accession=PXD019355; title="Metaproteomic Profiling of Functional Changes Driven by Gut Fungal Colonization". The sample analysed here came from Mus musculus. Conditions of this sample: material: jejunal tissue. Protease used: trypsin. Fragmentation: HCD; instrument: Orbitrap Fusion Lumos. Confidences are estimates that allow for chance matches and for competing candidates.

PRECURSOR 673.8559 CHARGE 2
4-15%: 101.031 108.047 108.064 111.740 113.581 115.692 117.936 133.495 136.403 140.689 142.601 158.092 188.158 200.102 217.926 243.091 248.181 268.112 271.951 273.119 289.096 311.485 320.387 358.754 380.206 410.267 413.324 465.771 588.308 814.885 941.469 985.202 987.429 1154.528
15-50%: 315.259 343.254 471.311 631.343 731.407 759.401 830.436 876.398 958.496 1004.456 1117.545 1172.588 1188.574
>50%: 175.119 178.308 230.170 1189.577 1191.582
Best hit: (+229.16)-IQC(+57.02)QAQVDR
Estimated confidence: 99%
Alternative assignments: none
Theoretical neutral mass: 1345.6975 Da
Error: -0.2 ppm
Backbone bonds with an ion: 7 of 8
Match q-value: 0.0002
Protein: Glycogen phosphorylase, brain form (Pygb, Q8CI94)
Species: Mus musculus
Precursor neutral mass: 1345.697 Da
Order not shown by the fragments: V7-D8
Labelled peaks: tag ion (230.17); y1 (175.12); y8 (1004.46); b2 (471.31); b5 (830.44); a1 (315.26); b1 (343.25); b3 (631.34); b4 (759.40); b6 (958.50); b8 (1172.59); y7 (876.40); a4 (731.41); internal-QC(+57.02) (289.10); y2-NH3 (273.12); y1-NH3 (158.09); y5 (588.31); b6-NH3 (941.47); internal-QA (200.10); y8-NH3 (987.43)